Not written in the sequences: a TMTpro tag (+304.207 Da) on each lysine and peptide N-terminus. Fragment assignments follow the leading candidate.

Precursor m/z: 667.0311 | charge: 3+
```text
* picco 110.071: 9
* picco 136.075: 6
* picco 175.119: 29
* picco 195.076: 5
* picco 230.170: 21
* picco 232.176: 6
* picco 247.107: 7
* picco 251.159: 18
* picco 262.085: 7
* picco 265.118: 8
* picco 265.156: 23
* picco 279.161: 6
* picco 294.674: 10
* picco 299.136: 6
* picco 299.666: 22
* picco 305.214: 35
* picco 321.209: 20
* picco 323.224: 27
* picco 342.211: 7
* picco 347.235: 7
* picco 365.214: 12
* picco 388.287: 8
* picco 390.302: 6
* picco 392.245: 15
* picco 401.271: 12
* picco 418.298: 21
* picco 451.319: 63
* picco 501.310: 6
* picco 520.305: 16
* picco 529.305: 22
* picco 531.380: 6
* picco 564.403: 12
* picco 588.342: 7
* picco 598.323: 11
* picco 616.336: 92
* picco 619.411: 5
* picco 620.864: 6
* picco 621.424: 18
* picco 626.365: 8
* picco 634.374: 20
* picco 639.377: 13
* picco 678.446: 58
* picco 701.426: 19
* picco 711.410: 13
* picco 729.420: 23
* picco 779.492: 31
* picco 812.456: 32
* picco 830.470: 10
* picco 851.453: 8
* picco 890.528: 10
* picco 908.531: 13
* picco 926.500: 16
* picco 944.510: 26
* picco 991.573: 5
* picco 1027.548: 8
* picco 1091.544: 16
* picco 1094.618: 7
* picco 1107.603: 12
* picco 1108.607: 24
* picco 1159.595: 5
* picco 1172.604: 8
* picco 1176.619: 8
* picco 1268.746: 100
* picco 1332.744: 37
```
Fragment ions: 451.319 -> y1 +K; 564.403 -> y2 +L; 621.424 -> y3 +G; 678.446 -> y4 +G; 779.492 -> y5 +T; 908.531 -> y6 +E; 392.245 -> b1 +S; 529.305 -> b2 +H; 265.156 -> b2++; 616.336 -> b3 +S; 729.420 -> b4 +I; 365.214 -> b4++; 830.470 -> b5 +T; 944.510 -> b6 +N; 1091.544 -> b7 +M[Oxidation]; 890.528 -> y6-H2O; 991.573 -> y7-CH4SO; 598.323 -> b3-H2O; 299.666 -> b3-H2O++; 711.410 -> b4-H2O; 812.456 -> b5-H2O; 926.500 -> b6-H2O; 1027.548 -> b7-CH4SO; 501.310 -> a2; 588.342 -> a3; 701.426 -> a4; 262.085 -> NM[Oxidation] internal; 110.071 -> H immonium; 305.214 -> intact tag
Leading candidate: SHSITNM[Oxidation]ETGGLK
Estimated probability: 99%
Modifications: oxidation on M7
Chemical formula: C72[13C]14H145N19[15N]4O28S
Calculated monoisotopic mass: 1998.0701 Da
Precursor error: +0.7 ppm
Share of listed intensity explained: 55%
Bonds covered: 12 of 12
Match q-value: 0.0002
Protein: Erbin (Erbin, Q80TH2)

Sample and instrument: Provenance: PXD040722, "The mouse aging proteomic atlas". Material from Mus musculus was analysed. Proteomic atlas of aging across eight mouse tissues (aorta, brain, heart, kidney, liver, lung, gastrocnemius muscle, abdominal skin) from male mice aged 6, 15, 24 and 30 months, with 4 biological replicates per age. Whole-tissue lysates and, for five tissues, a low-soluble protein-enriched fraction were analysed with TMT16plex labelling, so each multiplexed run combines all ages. Experimental condition: strain: C57BL/6J; genotype: wild type; mixed in run: ages 6, 15, 24 and 30 months. Proteolysis: trypsin. For these measurements the instrument was Orbitrap Fusion Lumos.